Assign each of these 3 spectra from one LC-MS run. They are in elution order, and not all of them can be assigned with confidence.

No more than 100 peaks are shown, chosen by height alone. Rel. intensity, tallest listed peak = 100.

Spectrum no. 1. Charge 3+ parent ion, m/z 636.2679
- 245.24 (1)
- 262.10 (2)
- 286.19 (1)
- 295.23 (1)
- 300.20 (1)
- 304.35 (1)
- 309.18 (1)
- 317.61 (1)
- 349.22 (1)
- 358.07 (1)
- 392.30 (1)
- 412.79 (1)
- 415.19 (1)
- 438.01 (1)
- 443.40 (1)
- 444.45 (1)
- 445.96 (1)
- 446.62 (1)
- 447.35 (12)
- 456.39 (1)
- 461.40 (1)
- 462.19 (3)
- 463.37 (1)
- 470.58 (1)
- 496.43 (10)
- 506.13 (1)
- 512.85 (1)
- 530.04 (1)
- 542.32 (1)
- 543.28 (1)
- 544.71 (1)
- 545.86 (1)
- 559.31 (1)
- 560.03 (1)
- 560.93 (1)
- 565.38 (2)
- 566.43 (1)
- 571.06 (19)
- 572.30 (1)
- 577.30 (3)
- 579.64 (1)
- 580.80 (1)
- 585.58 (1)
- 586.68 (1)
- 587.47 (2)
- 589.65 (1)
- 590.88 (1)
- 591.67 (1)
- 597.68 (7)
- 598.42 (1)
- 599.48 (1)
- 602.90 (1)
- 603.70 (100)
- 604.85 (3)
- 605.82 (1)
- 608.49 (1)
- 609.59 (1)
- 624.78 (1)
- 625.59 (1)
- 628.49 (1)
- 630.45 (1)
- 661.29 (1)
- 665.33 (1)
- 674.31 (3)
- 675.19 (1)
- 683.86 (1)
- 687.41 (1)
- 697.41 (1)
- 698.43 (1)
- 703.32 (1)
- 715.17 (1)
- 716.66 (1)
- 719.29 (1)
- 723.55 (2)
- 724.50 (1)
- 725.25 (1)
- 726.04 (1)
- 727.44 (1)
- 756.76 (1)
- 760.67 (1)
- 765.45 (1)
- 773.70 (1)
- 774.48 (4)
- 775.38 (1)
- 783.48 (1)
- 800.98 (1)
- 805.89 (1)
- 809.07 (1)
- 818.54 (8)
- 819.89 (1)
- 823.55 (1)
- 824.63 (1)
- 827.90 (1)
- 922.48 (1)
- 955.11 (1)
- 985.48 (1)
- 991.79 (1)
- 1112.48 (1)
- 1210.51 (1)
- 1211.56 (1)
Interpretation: (+229.16)-S(+79.97)GSRPQS(+79.97)PSGDAESR
Probability: 50%
Lower-ranked matches: (+229.16)-SGS(+79.97)RPQS(+79.97)PSGDAESR [40%]
Positional isomers that this scan does not fully resolve.
Observed mass: 1905.782 Da
Annotation under the best match: y2 at 262.10, y4 at 462.19, y4 iso1 at 463.37, b7-98^2 at 496.43, y5 at 577.30, precursor-98^3 at 603.70, b11-98^2 at 674.31, b11^2 at 723.55, b13-98^2 at 774.48

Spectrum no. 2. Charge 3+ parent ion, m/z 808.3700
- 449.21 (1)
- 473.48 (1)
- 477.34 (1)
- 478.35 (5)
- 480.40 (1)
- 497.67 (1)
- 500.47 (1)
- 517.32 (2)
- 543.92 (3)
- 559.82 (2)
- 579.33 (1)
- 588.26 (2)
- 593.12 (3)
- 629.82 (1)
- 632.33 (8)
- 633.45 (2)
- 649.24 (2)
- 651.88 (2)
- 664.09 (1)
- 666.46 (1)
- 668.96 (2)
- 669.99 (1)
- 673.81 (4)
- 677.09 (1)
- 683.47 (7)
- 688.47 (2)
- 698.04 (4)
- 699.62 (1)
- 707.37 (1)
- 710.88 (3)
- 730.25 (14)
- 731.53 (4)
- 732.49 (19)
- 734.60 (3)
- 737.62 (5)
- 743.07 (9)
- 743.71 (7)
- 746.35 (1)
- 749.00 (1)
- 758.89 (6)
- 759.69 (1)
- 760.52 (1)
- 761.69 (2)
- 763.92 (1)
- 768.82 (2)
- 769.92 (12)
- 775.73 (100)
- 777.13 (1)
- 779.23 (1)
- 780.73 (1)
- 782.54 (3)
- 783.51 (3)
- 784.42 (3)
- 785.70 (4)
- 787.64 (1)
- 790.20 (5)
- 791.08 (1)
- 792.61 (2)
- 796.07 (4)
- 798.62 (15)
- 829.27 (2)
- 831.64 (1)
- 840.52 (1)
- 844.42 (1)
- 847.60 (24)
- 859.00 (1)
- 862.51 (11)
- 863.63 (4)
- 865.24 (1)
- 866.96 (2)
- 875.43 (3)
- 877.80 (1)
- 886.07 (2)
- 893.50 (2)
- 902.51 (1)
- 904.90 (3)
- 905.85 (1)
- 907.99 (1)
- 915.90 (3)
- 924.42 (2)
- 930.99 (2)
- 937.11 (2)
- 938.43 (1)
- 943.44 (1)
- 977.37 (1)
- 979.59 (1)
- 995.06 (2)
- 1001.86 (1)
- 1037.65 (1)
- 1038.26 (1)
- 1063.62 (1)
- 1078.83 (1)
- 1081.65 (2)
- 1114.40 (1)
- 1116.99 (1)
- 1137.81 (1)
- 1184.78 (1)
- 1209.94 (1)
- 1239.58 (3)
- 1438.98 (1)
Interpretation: (+229.16)-S(+79.97)MSDPK(+229.16)PLS(+79.97)PTADESSR
Probability: 55%
Lower-ranked matches: (+229.16)-SMS(+79.97)DPK(+229.16)PLS(+79.97)PTADESSR [40%]
Positional isomers that this scan does not fully resolve.
Observed mass: 2422.088 Da
Annotation under the best match: y4 at 478.35, b3-98 at 517.32, b6-98^2 at 543.92, b4-98 at 632.33, b4-98 iso1 at 633.45, b8^2 at 698.04, b4 at 730.25, b9-98^2 at 732.49, precursor-98^3 at 775.73, y13-98^2 at 798.62, y13^2 at 847.60, y8 at 862.51, y8 iso1 at 863.63, y14^2 at 904.90, y11 at 1239.58

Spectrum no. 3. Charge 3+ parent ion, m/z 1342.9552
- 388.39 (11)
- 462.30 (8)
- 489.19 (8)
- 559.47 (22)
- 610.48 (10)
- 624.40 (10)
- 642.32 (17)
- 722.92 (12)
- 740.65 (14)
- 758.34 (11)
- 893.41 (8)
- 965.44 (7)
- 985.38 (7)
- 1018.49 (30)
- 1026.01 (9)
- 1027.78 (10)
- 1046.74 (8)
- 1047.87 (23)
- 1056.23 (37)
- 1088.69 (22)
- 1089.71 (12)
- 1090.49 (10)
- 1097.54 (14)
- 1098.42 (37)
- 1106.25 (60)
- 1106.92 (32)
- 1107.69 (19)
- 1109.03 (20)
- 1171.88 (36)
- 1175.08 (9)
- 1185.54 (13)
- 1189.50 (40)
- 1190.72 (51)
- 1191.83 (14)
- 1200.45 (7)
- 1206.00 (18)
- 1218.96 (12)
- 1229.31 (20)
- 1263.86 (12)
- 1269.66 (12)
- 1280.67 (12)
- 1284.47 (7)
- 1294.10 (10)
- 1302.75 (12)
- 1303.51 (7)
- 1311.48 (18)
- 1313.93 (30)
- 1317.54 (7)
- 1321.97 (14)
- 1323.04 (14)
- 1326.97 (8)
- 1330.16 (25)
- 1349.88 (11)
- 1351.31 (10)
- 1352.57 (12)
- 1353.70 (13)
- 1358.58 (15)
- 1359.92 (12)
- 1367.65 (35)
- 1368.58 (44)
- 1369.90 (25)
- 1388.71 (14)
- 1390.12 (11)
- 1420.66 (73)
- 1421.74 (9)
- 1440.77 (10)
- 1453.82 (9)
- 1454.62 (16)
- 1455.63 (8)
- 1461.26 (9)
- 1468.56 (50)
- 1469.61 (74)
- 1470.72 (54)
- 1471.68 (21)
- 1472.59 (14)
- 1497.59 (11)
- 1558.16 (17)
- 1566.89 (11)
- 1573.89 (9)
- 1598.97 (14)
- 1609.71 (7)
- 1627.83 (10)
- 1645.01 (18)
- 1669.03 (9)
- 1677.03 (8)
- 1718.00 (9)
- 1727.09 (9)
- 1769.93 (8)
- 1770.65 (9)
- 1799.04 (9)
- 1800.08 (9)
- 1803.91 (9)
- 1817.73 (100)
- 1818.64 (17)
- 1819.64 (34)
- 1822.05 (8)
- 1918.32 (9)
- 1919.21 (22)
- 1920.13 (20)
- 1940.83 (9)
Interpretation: (+229.16)-SATPATDGSATPATDGSVTPATDGSITPATDGSVT(+79.97)PATDR
Probability: 55%
Lower-ranked matches: (+229.16)-SATPATDGSATPATDGSVT(+79.97)PATDGSITPATDGSVTPATDR [15%]; (+229.16)-SATPATDGSATPATDGSVTPATDGSITPATDGS(+79.97)VTPATDR [10%]
Positional isomers that this scan does not fully resolve.
Observed mass: 4025.844 Da
Annotation under the best match: b2 at 388.39, y4 at 462.30, b3 at 489.19, y5 at 559.47, y6-98 at 642.32, b6 at 758.34, y9-18 at 965.44, b10 at 1088.69, b10 iso1 at 1089.71, y10 at 1098.42, y22^2 at 1106.25, y23-98^2 at 1106.92, b11 at 1189.50, y13-98 at 1269.66, y13 at 1367.65, b14-18 at 1440.77, y14 at 1468.56, b15 at 1573.89, y17-98 at 1627.83, b17 at 1718.00, y37^2 or b37-98^2 at 1769.93

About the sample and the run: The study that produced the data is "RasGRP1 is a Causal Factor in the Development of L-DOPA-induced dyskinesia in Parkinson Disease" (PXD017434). Organism(s): Mus musculus. The sample: material: striatum; treatment: L-DOPA; extract: phosphopeptide enrichment (Fe-NTA). The protease here was trypsin. The measurements used Orbitrap Fusion as the mass spectrometer and CID for fragmentation. Expect fragment mass errors of up to 0.5 m/z.